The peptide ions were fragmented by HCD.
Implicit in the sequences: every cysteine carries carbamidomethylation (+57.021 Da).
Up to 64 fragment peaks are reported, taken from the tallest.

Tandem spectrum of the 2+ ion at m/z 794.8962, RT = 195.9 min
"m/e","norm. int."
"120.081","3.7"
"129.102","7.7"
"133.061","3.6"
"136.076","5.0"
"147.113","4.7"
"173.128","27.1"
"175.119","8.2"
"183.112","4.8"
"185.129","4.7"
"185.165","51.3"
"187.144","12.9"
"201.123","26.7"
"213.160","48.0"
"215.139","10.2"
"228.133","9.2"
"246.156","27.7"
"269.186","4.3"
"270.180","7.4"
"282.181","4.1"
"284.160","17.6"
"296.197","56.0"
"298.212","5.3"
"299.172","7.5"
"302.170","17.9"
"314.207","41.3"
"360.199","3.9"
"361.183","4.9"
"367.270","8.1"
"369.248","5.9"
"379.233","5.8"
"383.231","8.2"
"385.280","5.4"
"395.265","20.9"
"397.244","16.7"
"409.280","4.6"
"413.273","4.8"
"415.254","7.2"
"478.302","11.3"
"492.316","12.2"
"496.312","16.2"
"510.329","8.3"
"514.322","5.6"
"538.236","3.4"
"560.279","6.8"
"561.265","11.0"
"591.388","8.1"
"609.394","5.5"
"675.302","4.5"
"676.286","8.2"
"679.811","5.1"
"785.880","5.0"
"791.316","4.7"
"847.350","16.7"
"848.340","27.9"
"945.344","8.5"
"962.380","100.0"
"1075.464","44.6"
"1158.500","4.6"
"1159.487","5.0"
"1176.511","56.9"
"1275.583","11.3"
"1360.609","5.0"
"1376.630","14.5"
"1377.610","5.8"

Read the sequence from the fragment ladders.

The precursor is at m/z 794.8962, its charge is 2+, and its neutral mass is 1587.778 Da.

From a start of water plus a proton (19.018), the y ions read from the C-terminal end:
y1 175.119: +156.101 = R
y2 246.156: +71.037 = A
y3 361.183: +115.027 = possibly D
y5 561.265: +200.082 = a gap that fits A + E (order open)
y6 676.286: +115.021 = D
y7 791.316: +115.030 = D
y8 848.340: +57.024 = G
y9 962.380: +114.040 = N
y10 1075.464: +113.084 = L/I
y11 1176.511: +101.047 = T
y12 1275.583: +99.072 = V
y13 1376.630: +101.047 = T
Spacing between the final y ion and MH+: 212.16 = a gap that fits L/I + V (order open)

Reading from the N-terminal end, the b series starts at a proton (1.007):
b2 213.160: +212.153 = a gap that fits L/I + V (order open)
b3 314.207: +101.047 = T
b4 413.273: +99.066 = V
b5 514.322: +101.049 = T

These singly charged ions give only part of the sequence: {212.153}TVTLNGDD{200.082}{115.027}AR. L is written for L/I.

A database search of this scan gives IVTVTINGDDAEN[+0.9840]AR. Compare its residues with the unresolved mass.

Gap 212.153 -> IV (212.152)
Gap 200.082 -> AE (200.080)
Gap 115.027 -> N[+0.9840] (115.027)
The whole peptide comes to 1587.774 Da, against 1587.778 measured.

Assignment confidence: secure, 98%
What each peak is:
| m/z | ion |
|---|---|
| 173.128 | internal VT-CO |
| 175.119 | y(1) |
| 183.112 | internal VT-H2O |
| 185.165 | a(2) |
| 187.144 | internal TI-CO |
| 201.123 | internal VT |
| 213.160 | b(2) |
| 215.139 | internal TI |
| 228.133 | internal IN |
| 246.156 | y(2) |
| 284.160 | internal TVT-H2O |
| 296.197 | b(3)-H2O |
| 302.170 | internal TVT |
| 314.207 | b(3) |
| 361.183 | y(3) |
| 385.280 | a(4) |
| 395.265 | b(4)-H2O |
| 413.273 | b(4) |
| 415.254 | internal TVTI |
| 496.312 | b(5)-H2O |
| 514.322 | b(5) |
| 538.236 | y(10)²⁺ |
| 561.265 | y(5) |
| 609.394 | b(6)-H2O |
| 676.286 | y(6) |
| 679.811 | y(13)-H2O²⁺ |
| 791.316 | y(7) |
| 848.340 | y(8) |
| 962.380 | y(9) |
| 1075.464 | y(10) |
| 1158.500 | y(11)-H2O |
| 1159.487 | y(11)-NH3 |
| 1176.511 | y(11) |
| 1275.583 | y(12) |
| 1376.630 | y(13) |